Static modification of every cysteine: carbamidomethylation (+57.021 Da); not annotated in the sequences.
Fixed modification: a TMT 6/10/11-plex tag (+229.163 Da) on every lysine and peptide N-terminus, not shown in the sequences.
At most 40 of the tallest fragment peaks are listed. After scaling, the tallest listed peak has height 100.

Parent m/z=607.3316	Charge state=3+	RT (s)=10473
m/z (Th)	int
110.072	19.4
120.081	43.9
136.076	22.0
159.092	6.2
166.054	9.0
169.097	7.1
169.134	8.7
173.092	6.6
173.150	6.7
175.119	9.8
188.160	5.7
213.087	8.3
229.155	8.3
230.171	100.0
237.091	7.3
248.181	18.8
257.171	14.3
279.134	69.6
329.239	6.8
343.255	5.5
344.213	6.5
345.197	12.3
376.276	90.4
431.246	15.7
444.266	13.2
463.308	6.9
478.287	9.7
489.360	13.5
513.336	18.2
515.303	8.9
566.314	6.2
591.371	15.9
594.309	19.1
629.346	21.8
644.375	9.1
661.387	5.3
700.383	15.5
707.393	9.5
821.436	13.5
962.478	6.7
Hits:
  DVANAFDTIMHK [99%]
Chemical formula: C75[13C]8H132N18[15N]2O23S; Theoretical neutral mass: 1818.9704 Da; Error: +1.4 ppm; Matched intensity: 53%; Neutral mass: 1818.973 Da; Termini: one end was not made by the enzyme
Annotated peaks:
y1 376.276
y2 513.336
y2++ 257.171
y3 644.375
b1 345.197
b2 444.266
b3 515.303
b4 629.346
b5 700.383
b7 962.478
imm. H 110.072
imm. F 120.081
whole tag 230.171

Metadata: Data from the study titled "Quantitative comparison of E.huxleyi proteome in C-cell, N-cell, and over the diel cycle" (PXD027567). The biological source of the sample is Emiliania huxleyi. Digestion protease: trypsin. Tandem mass spectra were obtained on Q Exactive HF by means of HCD fragmentation.